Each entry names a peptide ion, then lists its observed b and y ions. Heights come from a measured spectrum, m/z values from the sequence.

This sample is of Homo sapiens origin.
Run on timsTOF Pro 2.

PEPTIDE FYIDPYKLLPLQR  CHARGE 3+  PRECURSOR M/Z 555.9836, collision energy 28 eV
311.139	85 <b2+>
513.314	70 <y4+>
564.350	39 <y9++>
621.864	14 <y10++>
626.398	16 <y5+>
678.406	35 <y11++>
739.482	35 <y6+>
759.938	45 <y12++>
867.577	100 <y7+>
1030.641	48 <y8+>
1040.545	32 <b8+>
1127.693	32 <y9+>

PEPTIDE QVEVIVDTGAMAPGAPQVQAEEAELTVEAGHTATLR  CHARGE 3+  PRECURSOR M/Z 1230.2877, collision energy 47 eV
826.453	9 <y8+>
863.934	81 <y16++>
1125.572	34 <y21++>
1155.612	19 <y11+>
1161.090	37 <y22++>
1189.601	20 <y23++>
1238.127	100 <y24++>
1273.646	19 <y25++>
1339.166	24 <y26++>
1374.685	31 <y27++>
1403.195	21 <y28++>
1511.233	33 <y30++>

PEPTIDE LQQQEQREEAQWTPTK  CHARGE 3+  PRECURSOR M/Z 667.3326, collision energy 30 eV
345.213	75 <y3+>
370.208	70 <b3+>
446.261	84 <y4+>
585.281	42 <b9++>
623.315	60 <y10++>
632.340	75 <y5+>
687.344	69 <y11++>
751.865	58 <y12++>
760.399	15 <y6+>
815.895	95 <y13++>
831.436	37 <y7+>
879.924	47 <y14++>
927.442	74 <b15++>
943.953	100 <y15++>
1089.521	52 <y9+>

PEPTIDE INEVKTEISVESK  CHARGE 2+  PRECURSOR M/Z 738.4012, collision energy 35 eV
228.134	40 <b2+>
234.145	30 <y2+>
357.177	70 <b3+>
363.187	23 <y3+>
456.245	46 <b4+>
549.288	18 <y5+>
584.340	15 <b5+>
662.372	28 <y6+>
685.388	15 <b6+>
791.415	37 <y7+>
814.430	32 <b7+>
892.462	100 <y8+>
1020.557	24 <y9+>
1113.615	7 <b10+>
1119.626	7 <y10+>
1242.658	23 <b11+>
1248.668	24 <y11+>
1329.690	15 <b12+>
1362.711	17 <y12+>

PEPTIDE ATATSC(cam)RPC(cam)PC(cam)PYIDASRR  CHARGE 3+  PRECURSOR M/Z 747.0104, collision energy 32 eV
245.148	57 <y4++>
489.262	31 <y8++>
489.289	39 <y4+>
503.216	33 <b9++>
604.316	18 <y5+>
617.803	14 <y10++>
631.757	67 <b11++>
717.400	7 <y6+>
748.341	100 <b7+>
875.871	8 <b15++>
880.464	18 <y7+>
977.516	7 <y8+>
1005.424	7 <b9+>
1032.956	35 <b18++>
1262.507	16 <b11+>

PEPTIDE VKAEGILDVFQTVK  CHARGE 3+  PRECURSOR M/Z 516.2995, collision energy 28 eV
475.287	19 <y4+>
485.272	36 <b5+>
598.356	78 <b6+>
622.356	100 <y5+>
711.440	63 <b7+>
721.424	34 <y6+>
826.467	93 <b8+>
836.451	42 <y7+>
925.535	36 <b9+>
949.535	71 <y8+>

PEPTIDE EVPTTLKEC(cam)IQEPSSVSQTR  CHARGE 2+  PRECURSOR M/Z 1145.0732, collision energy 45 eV
590.326	17 <y5+>
641.350	43 <b6+>
861.442	100 <y8+>
990.485	60 <y9+>
1118.544	40 <y10+>